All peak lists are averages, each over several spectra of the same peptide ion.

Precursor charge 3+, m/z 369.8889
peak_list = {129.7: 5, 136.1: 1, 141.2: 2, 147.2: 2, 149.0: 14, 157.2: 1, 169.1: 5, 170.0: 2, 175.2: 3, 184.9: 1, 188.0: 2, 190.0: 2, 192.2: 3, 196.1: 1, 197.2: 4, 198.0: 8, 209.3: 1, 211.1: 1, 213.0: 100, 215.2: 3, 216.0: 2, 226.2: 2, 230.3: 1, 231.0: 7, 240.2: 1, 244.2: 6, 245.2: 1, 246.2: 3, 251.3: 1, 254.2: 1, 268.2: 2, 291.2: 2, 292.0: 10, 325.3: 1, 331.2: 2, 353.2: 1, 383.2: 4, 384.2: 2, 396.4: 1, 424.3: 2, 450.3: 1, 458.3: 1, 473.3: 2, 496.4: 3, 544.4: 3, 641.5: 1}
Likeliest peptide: AKPVAPAAASPK
Reliability: 99%
Mods: none
Formula: C50H86N14O14
Bond coverage: 5 of 11
Residues whose order the peaks leave open: A1-P3, V4-P6, P11-K12
Ion assignments: b3++ (149.0); y2 (244.2); y6 (544.4); y5 (473.3); y3 (331.2)

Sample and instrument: The sample was sourced from Zea mays. Fragmentation was done with HCD. Fragment m/z values are accurate only to about 0.5.